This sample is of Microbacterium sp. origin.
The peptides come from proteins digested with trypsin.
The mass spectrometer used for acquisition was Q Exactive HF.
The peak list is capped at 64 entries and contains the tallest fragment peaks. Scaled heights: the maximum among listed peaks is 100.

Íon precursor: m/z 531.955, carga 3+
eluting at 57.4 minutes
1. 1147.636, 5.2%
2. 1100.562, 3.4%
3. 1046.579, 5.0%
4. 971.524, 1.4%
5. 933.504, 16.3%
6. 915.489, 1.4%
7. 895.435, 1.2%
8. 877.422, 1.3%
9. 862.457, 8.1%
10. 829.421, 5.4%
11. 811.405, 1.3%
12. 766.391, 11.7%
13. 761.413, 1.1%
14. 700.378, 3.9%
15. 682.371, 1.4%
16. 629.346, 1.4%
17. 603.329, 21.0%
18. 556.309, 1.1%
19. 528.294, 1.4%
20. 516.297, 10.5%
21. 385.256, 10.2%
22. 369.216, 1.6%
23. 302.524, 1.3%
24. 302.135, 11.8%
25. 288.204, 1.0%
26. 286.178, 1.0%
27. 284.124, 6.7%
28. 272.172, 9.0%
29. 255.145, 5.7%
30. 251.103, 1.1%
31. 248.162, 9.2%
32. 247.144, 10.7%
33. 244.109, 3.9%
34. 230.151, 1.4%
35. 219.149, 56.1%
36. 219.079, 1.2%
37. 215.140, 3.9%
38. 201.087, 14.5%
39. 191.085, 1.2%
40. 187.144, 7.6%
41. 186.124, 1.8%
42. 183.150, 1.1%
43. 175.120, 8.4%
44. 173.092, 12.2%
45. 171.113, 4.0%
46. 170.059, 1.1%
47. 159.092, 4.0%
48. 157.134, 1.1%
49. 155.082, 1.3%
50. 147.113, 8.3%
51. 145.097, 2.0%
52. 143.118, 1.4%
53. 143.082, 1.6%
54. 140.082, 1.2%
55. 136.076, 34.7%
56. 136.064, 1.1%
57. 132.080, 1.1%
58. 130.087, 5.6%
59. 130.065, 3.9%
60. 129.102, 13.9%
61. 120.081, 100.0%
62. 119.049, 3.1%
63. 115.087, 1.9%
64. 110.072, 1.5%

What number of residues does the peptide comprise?
14 residues in total.

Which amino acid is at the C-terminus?
Lysine (K).

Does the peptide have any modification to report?
No modification to report.

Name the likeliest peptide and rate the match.
FVAETLATLRDETK
Match confidence: firm

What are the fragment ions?
120.081 = Imm-F | 129.102 = y1-18 | 130.087 = y1-17 | 143.118 = int. VA-28 | 145.097 = int. AT-28 | 147.113 = y1 | 155.082 = int. AT-18 | 171.113 = int. VA | 173.092 = int. AT | 187.144 = int. TL-28 | 201.087 = int. AE | 215.140 = int. TL | 219.149 = a2 | 230.151 = y2-18 | 247.144 = b2 | 248.162 = y2 | 284.124 = int. AET-18 | 286.178 = int. TLA | 302.135 = int. AET | 761.413 = y6 | 862.457 = y7 | 915.489 = y8-18 | 933.504 = y8 | 1046.579 = y9 | 1147.636 = y10
Another precursor seems to contribute: GKGWVTAEYSMLPR, charge 3, m/z 532.27; its peaks: 175.120 = y1 | 186.124 = b2 | 272.172 = y2 | 385.256 = y3 | 516.297 = y4 | 528.294 = b5 | 603.329 = y5 | 629.346 = b6 | 700.378 = b7 | 766.391 = y6 | 829.421 = b8 | 895.435 = y7